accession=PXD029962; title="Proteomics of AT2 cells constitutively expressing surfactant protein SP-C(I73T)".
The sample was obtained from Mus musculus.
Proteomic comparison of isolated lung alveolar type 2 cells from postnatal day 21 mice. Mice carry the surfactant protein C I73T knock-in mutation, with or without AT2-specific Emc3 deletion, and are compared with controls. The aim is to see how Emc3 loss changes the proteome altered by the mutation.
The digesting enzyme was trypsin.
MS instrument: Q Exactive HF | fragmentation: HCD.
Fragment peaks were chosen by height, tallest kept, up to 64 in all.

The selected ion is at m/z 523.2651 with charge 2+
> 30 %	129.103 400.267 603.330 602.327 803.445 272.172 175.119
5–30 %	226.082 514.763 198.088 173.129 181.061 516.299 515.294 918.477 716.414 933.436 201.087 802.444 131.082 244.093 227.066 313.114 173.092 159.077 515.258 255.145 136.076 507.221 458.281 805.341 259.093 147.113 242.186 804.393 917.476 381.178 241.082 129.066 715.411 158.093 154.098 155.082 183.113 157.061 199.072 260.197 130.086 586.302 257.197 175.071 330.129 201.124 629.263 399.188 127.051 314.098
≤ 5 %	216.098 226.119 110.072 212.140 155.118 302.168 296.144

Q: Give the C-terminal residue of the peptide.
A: Residue: arginine (R).

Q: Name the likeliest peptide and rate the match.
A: {"QDSLSDKPR": 0.90}

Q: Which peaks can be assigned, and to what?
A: y1 175.119, y2 272.172, y3 400.267, y4 515.294, y5 602.327, y6 715.411, y7 802.444, y8 917.476, b2 244.093, y1-NH3 158.093, y2-NH3 255.145, b2-H2O 226.082, b2-NH3 227.066, b3-H2O 313.114, b3-NH3 314.098, a2 216.098